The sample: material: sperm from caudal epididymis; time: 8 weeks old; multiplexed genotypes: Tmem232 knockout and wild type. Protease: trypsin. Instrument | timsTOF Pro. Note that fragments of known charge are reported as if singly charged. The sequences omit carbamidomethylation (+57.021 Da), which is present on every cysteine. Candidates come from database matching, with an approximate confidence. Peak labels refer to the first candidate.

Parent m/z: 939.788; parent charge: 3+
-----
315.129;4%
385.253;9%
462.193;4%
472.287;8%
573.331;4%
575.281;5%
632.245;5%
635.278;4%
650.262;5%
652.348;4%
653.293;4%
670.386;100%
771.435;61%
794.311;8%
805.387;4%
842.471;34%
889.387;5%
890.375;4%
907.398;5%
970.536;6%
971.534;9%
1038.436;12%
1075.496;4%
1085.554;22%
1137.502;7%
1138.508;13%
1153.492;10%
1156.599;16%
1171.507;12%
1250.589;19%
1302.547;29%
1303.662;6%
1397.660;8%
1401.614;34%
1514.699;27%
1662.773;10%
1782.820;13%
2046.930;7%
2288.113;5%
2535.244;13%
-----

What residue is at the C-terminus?
Arginine (R).

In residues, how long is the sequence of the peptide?
The peptide has 26 residues.

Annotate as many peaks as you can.
y3 +PIR = 385.253 | y4 +S = 472.287 | y5 +T = 573.331 | y6 +P = 670.386 | y7 +T = 771.435 | y8 +A = 842.471 | y9 +Q = 970.536 | y10 +D = 1085.554 | y11 +A = 1156.599 | y12 +F = 1303.662 | b6 = 650.262 | b8 +GS = 794.311 | b11 +YTI = 1171.507 | b12 +M = 1302.547 | b13 +V = 1401.614 | b14 +L = 1514.699 | b19 = 2046.930 | y24-H2O = 2535.244 | b6-H2O = 632.245 | b11-H2O = 1153.492 | internal ADQ = 315.129

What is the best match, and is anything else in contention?
* YTPCGAGSYTIMVLFADQATPTSPIR (prob. 99%)

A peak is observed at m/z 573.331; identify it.
At m/z 573.331 the ion is y5, which denotes the last 5 residues (TSPIR), charge 1+.

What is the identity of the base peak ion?
At m/z 670.386: y6, corresponding to the last 6 residues (PTSPIR), charge 1+.

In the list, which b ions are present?
b6, b8, b11, b12, b13, b14 and b19.